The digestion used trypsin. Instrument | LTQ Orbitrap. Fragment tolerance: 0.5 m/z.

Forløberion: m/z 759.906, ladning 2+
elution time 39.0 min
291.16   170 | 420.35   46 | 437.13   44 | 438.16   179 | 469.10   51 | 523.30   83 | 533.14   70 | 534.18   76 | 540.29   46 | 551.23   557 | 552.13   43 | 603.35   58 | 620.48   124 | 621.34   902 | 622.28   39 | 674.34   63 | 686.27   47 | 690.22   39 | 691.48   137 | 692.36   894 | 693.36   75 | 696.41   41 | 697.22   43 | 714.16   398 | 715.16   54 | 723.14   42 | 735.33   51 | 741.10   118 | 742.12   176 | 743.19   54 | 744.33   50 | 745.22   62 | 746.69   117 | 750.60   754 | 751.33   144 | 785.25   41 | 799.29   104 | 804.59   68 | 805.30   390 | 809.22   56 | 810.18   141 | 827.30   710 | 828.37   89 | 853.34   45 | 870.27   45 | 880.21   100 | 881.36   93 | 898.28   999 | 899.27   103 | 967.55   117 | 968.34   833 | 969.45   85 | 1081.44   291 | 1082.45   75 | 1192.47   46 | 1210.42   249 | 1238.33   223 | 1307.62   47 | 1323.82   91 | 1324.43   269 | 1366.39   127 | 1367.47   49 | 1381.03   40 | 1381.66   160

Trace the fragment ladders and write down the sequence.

Since the precursor at m/z 759.906 has charge 2+, its neutral mass is 1517.797 Da.

y ions read from the C-terminal end; the starting point is water plus a proton (19.018):
y? 437.13: +418.11 = residues not identified by this step
y? 621.34: +184.21 = a gap that could be A + L/I, or P + S
y? 692.36: +71.02 = A
y? 805.30: +112.94 = L/I
y? 968.34: +163.04 = Y
y? 1081.44: +113.10 = L/I
y? 1210.42: +128.98 = E
y? 1324.43: +114.01 = N
y? 1381.66: +57.23 = G
Beyond the last y ion, up to the whole peptide (MH+): 137.14 = H

Series: b; read from: N-terminus; start: a proton (1.007):
b? 438.16: +437.15 = residues not identified by this step
b? 551.23: +113.07 = L/I
b? 714.16: +162.93 = Y
b? 827.30: +113.14 = L/I
b? 898.28: +70.98 = A
b? 1238.33: +340.05 = residues not identified by this step
b? 1366.39: +128.06 = K/Q
MH+ less water exceeds the last b ion by 134.40, corresponding to residues not identified by this step

b 1238.33 plus y 437.13 differs from the neutral mass plus two protons by 155.65 = a gap that could be R, or G + V

Putting the steps together: HGNELYLA[gap 184.21][gap 155.65](K/Q)[gap 134.40]. This is not a full sequence. L = Leu or Ile.

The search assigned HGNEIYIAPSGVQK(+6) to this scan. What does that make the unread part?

Gap 184.21 -> PS (184.085)
Gap 155.65 -> GV (156.090)
Gap 134.40 -> K(+6) (134.115)
Its calculated mass is 1517.793 Da, and the precursor gives 1517.797.

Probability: 99%
Peaks accounted for: [(291.16, "b3-H2O"), (437.13, "y4"), (438.16, "b4"), (523.30, "a5"), (533.14, "b5-H2O"), (534.18, "b5-NH3"), (551.23, "b5"), (552.13, "b5 13C"), (603.35, "y6-H2O"), (621.34, "y6"), (622.28, "y6 13C"), (674.34, "y7-H2O"), (686.27, "a6"), (691.48, "y13(2+)"), (692.36, "y7"), (693.36, "y7 13C"), (697.22, "b6-NH3"), (714.16, "b6"), (715.16, "b6 13C"), (750.60, "prec-H2O(2+)"), (799.29, "a7"), (805.30, "y8"), (809.22, "b7-H2O"), (810.18, "b7-NH3"), (827.30, "b7"), (828.37, "b7 13C"), (870.27, "a8"), (880.21, "b8-H2O"), (898.28, "b8"), (899.27, "b8 13C"), (968.34, "y9"), (969.45, "y9 13C"), (1081.44, "y10"), (1192.47, "y11-H2O"), (1210.42, "y11"), (1238.33, "b12"), (1307.62, "y12-NH3"), (1324.43, "y12"), (1366.39, "b13"), (1367.47, "b13 13C"), (1381.66, "y13")]